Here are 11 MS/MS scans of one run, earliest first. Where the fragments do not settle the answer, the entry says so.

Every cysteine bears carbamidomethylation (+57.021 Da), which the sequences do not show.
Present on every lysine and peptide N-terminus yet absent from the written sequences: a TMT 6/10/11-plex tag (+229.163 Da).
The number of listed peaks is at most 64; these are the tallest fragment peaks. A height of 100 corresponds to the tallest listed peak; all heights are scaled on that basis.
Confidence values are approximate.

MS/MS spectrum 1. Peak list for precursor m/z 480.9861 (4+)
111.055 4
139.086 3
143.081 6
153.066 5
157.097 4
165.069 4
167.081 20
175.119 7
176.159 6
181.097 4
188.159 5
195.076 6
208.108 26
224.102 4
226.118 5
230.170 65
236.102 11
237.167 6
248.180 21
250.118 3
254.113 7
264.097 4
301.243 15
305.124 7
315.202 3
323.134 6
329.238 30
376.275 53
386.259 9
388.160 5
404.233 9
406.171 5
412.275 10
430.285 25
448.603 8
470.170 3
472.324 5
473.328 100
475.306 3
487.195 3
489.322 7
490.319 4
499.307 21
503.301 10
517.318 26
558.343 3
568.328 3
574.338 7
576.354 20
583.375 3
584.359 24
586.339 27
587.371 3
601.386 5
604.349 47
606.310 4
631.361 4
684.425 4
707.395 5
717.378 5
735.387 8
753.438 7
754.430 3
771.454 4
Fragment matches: 473.328 [y2], 230.170 [whole tag], 376.275 [y1], 604.349 [b4], 329.238 [b1], 586.339 [b4-18], 517.318 [b3], 430.285 [b2], 584.359 [y3-17], 499.307 [b3-18], 576.354 [a4], 301.243 [a1], 412.275 [b2-18], 735.387 [b5], 489.322 [a3], 237.167 [y2^2], 226.118 [internal-QP], 707.395 [a5], 717.378 [b5-18], 601.386 [y3], 684.425 [y4-64], 771.454 [y5-64], 583.375 [y3-18]
Proposed peptides:
#1 VTSSMSS(ph)PSM(ox)QPK 80%
#2 VTSSMS(ph)SPSM(ox)QPK 10%
#3 VTSSMSSPS(ph)M(ox)QPK 5%
From protein: Liprin-alpha-1 (PPFIA1, Q13136)
Protein's organism: Homo sapiens

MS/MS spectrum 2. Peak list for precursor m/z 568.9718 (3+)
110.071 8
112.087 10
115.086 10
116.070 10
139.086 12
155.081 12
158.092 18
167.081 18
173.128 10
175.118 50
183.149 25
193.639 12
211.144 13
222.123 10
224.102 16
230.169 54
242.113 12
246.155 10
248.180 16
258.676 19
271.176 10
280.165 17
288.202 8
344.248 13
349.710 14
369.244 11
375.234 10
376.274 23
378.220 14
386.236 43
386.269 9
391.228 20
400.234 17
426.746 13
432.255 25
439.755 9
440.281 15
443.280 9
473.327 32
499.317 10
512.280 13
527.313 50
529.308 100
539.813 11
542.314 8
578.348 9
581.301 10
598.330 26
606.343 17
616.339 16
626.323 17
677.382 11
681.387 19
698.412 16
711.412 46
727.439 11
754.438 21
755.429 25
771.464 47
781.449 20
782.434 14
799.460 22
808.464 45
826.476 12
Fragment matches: 529.308 [y5], 230.169 [whole tag], 527.313 [b3-17], 175.118 [y1], 771.464 [a6], 711.412 [y7-98], 808.464 [y8-98], 598.330 [y6-98], 183.149 [internal-PL-28], 432.255 [y4], 799.460 [b6], 781.449 [b6-18], 391.228 [b6-18^2], 681.387 [b5-17], 158.092 [y1-17], 400.234 [b6^2], 698.412 [b5], 224.102 [internal-SPG-18], 440.281 [b2-17], 782.434 [b6-17], 349.710 [b5^2], 211.144 [internal-PL], 512.280 [y5-17], 193.639 [b1^2], 155.081 [internal-PG], 242.113 [internal-SPG], 539.813 [b9-98^2], 375.234 [y3], 112.087 [immonium R-17], 271.176 [y2-17], 386.269 [b1], 439.755 [b7-18^2], 288.202 [y2]
Proposed peptides:
#1 RASPGTPLS(ph)PGSLR 95%
From protein: Solute carrier organic anion transporter family member 4A1 (SLCO4A1, Q96BD0)
Protein's organism: Homo sapiens
Residues the ladder does not order: A2-G5, P7-S9

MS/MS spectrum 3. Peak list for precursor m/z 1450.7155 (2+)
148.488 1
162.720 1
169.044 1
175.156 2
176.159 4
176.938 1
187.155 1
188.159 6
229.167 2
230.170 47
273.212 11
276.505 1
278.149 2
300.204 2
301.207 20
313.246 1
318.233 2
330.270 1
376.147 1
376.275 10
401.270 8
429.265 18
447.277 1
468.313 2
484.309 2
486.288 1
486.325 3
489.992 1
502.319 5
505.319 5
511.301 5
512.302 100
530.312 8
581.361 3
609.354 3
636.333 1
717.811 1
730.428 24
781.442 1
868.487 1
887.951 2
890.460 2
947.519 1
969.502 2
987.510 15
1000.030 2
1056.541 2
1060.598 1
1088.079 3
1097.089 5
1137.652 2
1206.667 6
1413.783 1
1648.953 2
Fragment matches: 512.302 [b3-98], 230.170 [whole tag], 730.428 [y4], 301.207 [b1], 429.265 [b2], 987.510 [y6], 273.212 [a1], 376.275 [y1], 401.270 [a2], 1097.089 [y17-98^2], 502.319 [internal-GSK], 505.319 [y2], 609.354 [b4-98], 890.460 [y5], 969.502 [y6-18], 1056.541 [y7-98], 484.309 [internal-GSK-18], 1000.030 [y15-98^2], 1648.953 [b13-98], 1413.783 [y8-98], 947.519 [b8-98], 1060.598 [b9-98]
Proposed peptides:
#1 AQT(ph)PPGPSLSGSKS(ph)PCPQEK 40%
#2 AQTPPGPS(ph)LSGSKS(ph)PCPQEK 35%
#3 AQTPPGPSLS(ph)GSKS(ph)PCPQEK 15%
#4 AQTPPGPSLSGS(ph)KS(ph)PCPQEK 10%
From protein: Serine/arginine repetitive matrix protein 2 (SRRM2, Q9UQ35)
Protein's organism: Homo sapiens

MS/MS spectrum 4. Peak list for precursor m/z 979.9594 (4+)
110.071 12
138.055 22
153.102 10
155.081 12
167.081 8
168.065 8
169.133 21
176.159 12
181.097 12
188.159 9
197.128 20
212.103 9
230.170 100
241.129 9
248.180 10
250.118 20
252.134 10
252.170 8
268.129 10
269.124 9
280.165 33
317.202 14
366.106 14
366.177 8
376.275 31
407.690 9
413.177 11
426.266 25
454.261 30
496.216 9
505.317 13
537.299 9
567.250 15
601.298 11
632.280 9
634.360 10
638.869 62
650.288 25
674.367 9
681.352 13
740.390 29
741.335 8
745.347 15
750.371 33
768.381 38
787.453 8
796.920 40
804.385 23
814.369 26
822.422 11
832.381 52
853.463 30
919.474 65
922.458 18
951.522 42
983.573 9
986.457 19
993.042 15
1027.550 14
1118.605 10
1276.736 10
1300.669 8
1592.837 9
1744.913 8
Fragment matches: 230.170 [whole tag], 919.474 [y6], 638.869 [y7^2], 832.381 [b6], 951.522 [y14^2], 796.920 [y11^2], 768.381 [b6-64], 376.275 [y1], 853.463 [y12^2], 454.261 [b2], 814.369 [b6-18], 426.266 [a2], 804.385 [a6], 169.133 [internal-PV-28], 197.128 [internal-PV], 986.457 [b8], 922.458 [b8-64], 745.347 [b5], 993.042 [y15-98^2], 317.202 [b1], 366.106 [internal-PST(ph)], 681.352 [b5-64], 505.317 [y2], 110.071 [immonium H], 155.081 [internal-PG], 822.422 [y5], 601.298 [b3], 1276.736 [y7], 634.360 [y3], 252.134 [internal-PGP], 537.299 [b3-64], 269.124 [internal-GPGG], 212.103 [internal-GPG], 1592.837 [y11], 407.690 [b6-18^2], 741.335 [b14-98^2], 366.177 [internal-PGPGG]
Proposed peptides:
#1 SHM(ox)SGSPGPGGS(ph)NTAPST(ph)PVIGGSDKPGMEEK 55%
#2 SHM(ox)SGSPGPGGSNT(ph)APST(ph)PVIGGSDKPGMEEK 30%
From protein: Extended synaptotagmin-2 (ESYT2, A0FGR8)
Protein's organism: Homo sapiens

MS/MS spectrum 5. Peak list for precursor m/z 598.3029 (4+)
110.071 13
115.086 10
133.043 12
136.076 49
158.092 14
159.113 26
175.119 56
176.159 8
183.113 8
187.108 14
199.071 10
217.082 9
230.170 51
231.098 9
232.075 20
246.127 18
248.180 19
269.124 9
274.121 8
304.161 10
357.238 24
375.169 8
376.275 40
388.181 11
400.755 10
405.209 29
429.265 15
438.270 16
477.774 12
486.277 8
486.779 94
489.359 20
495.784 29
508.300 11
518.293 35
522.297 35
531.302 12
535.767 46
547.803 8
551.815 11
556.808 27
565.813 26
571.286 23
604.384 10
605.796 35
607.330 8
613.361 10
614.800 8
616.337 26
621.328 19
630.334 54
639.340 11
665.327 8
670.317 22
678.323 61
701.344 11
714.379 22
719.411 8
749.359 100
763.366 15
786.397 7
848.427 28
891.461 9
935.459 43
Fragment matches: 749.359 [y6], 678.323 [y5], 175.119 [y1], 230.170 [whole tag], 935.459 [y8], 518.293 [y4], 605.796 [b8-17^2], 405.209 [y3], 848.427 [y7], 357.238 [b3-98^2], 670.317 [b9-17^2], 429.265 [b5-98^2], 763.366 [b11-17^2], 158.092 [y1-17], 133.043 [immonium C(cam)], 388.181 [y3-17], 304.161 [y2], 400.755 [b4-98^2], 375.169 [internal-CLT]
Proposed peptides:
#1 KGS(ph)SGNASEVSVACLTER 90%
#2 KGSS(ph)GNASEVSVACLTER 10%
From protein: Cytospin-A (SPECC1L, Q69YQ0)
Protein's organism: Homo sapiens
Residues the ladder does not order: K1-V10

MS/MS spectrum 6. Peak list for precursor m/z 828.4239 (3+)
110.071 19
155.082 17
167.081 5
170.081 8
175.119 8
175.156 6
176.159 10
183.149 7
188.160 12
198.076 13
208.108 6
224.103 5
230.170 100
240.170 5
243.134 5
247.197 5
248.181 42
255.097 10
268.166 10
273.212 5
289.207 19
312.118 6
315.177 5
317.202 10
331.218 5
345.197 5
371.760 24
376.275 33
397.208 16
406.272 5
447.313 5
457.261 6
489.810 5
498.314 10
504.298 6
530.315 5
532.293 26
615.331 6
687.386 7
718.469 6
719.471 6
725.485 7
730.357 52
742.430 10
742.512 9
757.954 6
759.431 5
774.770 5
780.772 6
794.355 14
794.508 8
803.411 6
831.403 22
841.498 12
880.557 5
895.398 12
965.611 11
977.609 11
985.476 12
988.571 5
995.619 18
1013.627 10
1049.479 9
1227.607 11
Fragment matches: 230.170 [whole tag], 730.357 [b6-64], 376.275 [y1], 371.760 [y4^2], 831.403 [b7-64], 289.207 [a1], 995.619 [y7-98], 397.208 [internal-PGLE], 794.355 [b6], 985.476 [b9-64], 895.398 [b7], 1227.607 [b11-64], 268.166 [internal-PGL], 317.202 [b1], 498.314 [y7-98^2], 742.512 [y4], 1049.479 [b9], 725.485 [y4-17], 615.331 [b5-64], 457.261 [b3-64], 406.272 [y5-98^2]
Proposed peptides:
#1 SM(ox)GTGDTPGLEVPSS(ph)PLRK 85%
From protein: Zinc finger C3HC-type protein 1 (ZC3HC1, Q86WB0)
Protein's organism: Homo sapiens
Residues the ladder does not order: M2-D6, P8-G9, L10-S15, P16-R18

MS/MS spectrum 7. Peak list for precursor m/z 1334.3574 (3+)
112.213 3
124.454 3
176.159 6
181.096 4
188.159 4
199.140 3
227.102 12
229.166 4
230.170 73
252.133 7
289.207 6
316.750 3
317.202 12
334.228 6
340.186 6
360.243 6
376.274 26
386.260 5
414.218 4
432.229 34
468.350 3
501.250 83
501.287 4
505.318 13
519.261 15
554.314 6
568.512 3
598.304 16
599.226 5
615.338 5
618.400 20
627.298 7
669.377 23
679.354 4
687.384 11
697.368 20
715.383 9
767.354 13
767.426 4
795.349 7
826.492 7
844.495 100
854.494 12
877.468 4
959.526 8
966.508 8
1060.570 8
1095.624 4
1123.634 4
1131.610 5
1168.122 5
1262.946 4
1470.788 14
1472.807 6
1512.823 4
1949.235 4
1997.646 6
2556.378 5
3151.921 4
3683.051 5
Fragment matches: 844.495 [y5], 501.250 [b3-98], 230.170 [whole tag], 432.229 [b2], 376.274 [y1], 618.400 [y3], 697.368 [b5-98], 598.304 [b4-98], 1470.788 [y11], 505.318 [y2], 767.354 [a5], 227.102 [internal-PE], 317.202 [b1], 1060.570 [y7], 966.508 [b8-98], 959.526 [y6], 795.349 [b5], 826.492 [y5-18], 627.298 [internal-PELATD], 289.207 [a1], 340.186 [internal-PEL], 599.226 [b3], 1131.610 [y8], 414.218 [b2-18]
Proposed peptides:
#1 SDS(ph)PVPTAPTSGGPKPSTASAVPELATDPELEK 85%
From protein: N(6)-adenosine-methyltransferase catalytic subunit METTL3 (METTL3, Q86U44)
Protein's organism: Homo sapiens
Residues the ladder does not order: P4-V5, P6-V22, P23-L25, P29-E30

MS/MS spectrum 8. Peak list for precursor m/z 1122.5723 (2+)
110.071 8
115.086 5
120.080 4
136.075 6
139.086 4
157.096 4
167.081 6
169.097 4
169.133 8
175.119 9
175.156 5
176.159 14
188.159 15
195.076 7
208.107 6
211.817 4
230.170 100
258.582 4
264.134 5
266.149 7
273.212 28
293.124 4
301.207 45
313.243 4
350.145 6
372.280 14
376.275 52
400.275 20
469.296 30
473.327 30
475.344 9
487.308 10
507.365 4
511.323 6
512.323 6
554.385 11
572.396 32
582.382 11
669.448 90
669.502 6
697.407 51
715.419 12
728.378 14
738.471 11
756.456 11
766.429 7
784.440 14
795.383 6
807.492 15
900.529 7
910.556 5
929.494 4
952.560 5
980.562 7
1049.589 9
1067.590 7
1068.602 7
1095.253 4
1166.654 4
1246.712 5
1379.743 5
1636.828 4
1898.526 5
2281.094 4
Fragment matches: 230.170 [whole tag], 669.448 [y4], 376.275 [y1], 697.407 [b5-18], 301.207 [b1], 572.396 [y3], 469.296 [b3-18], 273.212 [a1], 400.275 [b2], 372.280 [a2], 784.440 [b6-98], 715.419 [b5], 738.471 [y5-98], 582.382 [b4-18], 554.385 [y3-18], 487.308 [b3], 475.344 [y2], 1068.602 [b9-98 M+1], 1067.590 [b9-98], 980.562 [b8-98], 157.096 [internal-VG], 1166.654 [b10-98]
Proposed peptides:
#1 AVSLDS(ph)PVSVGSS(ph)PPVK 65%
#2 AVS(ph)LDSPVSVGSS(ph)PPVK 30%
From protein: Nuclear receptor coactivator 3 (NCOA3, Q9Y6Q9)
Protein's organism: Homo sapiens

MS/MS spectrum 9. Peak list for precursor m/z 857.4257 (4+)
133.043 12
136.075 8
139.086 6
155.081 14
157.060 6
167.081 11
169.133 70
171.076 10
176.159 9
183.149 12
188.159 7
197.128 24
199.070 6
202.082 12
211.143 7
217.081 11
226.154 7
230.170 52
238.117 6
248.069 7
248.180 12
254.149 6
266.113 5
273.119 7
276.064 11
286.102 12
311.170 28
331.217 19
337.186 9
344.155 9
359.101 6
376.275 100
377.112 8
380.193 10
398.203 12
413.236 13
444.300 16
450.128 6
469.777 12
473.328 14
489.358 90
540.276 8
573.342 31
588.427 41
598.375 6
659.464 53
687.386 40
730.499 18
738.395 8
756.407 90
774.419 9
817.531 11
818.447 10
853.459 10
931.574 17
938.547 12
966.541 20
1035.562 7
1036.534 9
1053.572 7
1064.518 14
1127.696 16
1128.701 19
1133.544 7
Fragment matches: 376.275 [y1], 756.407 [b5-98], 489.358 [y2], 169.133 [internal-PV-28], 659.464 [y4], 230.170 [whole tag], 588.427 [y3], 687.386 [b4], 573.342 [b3], 311.170 [internal-PVN], 197.128 [internal-PV], 966.541 [b7-98], 1128.701 [y9 M+1], 331.217 [b1], 730.499 [y5], 931.574 [y7], 1127.696 [y9], 444.300 [b2], 1064.518 [b7], 155.081 [internal-GP], 183.149 [internal-PI-28], 398.203 [internal-PVNS], 133.043 [immonium C(cam)], 202.082 [internal-NS], 817.531 [y6], 276.064 [internal-CD], 217.081 [internal-DT], 853.459 [b6-98], 344.155 [internal-NSAA], 540.276 [internal-PVNSAA], 377.112 [internal-CDT], 211.143 [internal-PI], 1053.572 [b8-98], 248.069 [internal-SC], 273.119 [internal-NSA], 1133.544 [b8-18], 199.070 [internal-DT-18], 254.149 [internal-GPV], 359.101 [internal-CDT-18], 450.128 [internal-SSCD]
Proposed peptides:
#1 TLENS(ph)PISSCDTSDTEGPVPVNSAAVLK 98%
From protein: Actin filament-associated protein 1 (AFAP1, Q8N556)
Protein's organism: Homo sapiens
Residues the ladder does not order: S5-I7, S8-V19, P20-V21

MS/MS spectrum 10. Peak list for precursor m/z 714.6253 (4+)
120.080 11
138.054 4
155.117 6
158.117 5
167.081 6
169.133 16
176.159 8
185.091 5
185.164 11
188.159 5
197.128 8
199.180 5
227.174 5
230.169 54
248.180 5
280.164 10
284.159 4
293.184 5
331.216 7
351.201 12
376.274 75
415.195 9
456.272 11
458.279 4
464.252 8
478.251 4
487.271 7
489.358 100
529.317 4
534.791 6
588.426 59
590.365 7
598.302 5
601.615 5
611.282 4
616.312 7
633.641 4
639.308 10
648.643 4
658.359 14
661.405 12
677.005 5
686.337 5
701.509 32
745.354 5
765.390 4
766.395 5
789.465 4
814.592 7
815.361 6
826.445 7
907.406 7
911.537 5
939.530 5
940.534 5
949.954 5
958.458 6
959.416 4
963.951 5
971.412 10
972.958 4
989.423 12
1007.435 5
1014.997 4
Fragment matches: 489.358 [y2], 376.274 [y1], 588.426 [y3], 230.169 [whole tag], 701.509 [y4], 989.423 [b7-98], 331.216 [b1], 814.592 [y5], 487.271 [b3-98], 616.312 [b4-98], 590.365 [y13^3], 167.081 [internal-PS-18], 185.091 [internal-PS], 199.180 [internal-LL-28], 745.354 [b5-98], 227.174 [internal-LL]
Proposed peptides:
#1 TS(ph)SEEEDSRREEPSLLLVLK 45%
#2 TSS(ph)EEEDSRREEPSLLLVLK 40%
From protein: Inositol hexakisphosphate and diphosphoinositol-pentakisphosphate kinase 2 (PPIP5K2, O43314)
Protein's organism: Homo sapiens

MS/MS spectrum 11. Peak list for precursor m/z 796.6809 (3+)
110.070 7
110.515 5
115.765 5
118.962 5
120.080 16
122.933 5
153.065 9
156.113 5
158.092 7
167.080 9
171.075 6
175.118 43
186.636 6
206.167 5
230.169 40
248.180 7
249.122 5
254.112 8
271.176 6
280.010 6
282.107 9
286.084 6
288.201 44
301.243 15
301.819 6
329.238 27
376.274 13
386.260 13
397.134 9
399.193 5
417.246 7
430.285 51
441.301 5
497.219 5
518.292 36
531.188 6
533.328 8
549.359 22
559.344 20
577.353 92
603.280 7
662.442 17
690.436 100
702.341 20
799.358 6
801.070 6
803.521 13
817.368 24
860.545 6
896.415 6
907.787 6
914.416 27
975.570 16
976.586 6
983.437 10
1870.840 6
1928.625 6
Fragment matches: 690.436 [b4], 577.353 [b3], 430.285 [b2], 288.201 [y2], 175.118 [y1], 230.169 [whole tag], 518.292 [y4], 329.238 [b1], 914.416 [y8-98], 817.368 [y7-98], 549.359 [a3], 559.344 [b3-18], 702.341 [y6-98], 662.442 [a4], 120.080 [immonium F], 975.570 [b7], 301.243 [a1], 803.521 [b5], 417.246 [y3], 158.092 [y1-17], 271.176 [y2-17], 860.545 [b6], 249.122 [internal-TF]
Proposed peptides:
#1 VTFLIGDSM(ox)S(ph)PDS(ph)DTELR 75%
#2 VTFLIGDS(ph)M(ox)SPDS(ph)DTELR 20%
From protein: Folliculin-interacting protein 1 (FNIP1, Q8TF40)
Protein's organism: Homo sapiens

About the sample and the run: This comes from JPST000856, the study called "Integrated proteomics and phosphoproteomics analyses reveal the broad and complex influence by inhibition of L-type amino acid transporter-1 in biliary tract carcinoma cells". Sample source (organism): Homo sapiens. Four biliary tract cancer cell lines were treated with the LAT1-specific inhibitor JPH203 to examine changes in protein expression and phosphorylation signalling. Treated and control samples of each cell line were labelled with tandem mass tags and analysed as whole proteome and as IMAC-enriched phosphoproteome, each labelled set split into several fractions. Experimental condition: strain: KKU-100; material: biliary tract cancer cells; extract: IMAC phosphopeptide enrichment. Proteins were subjected to digestion with trypsin. Instrument: Q Exactive.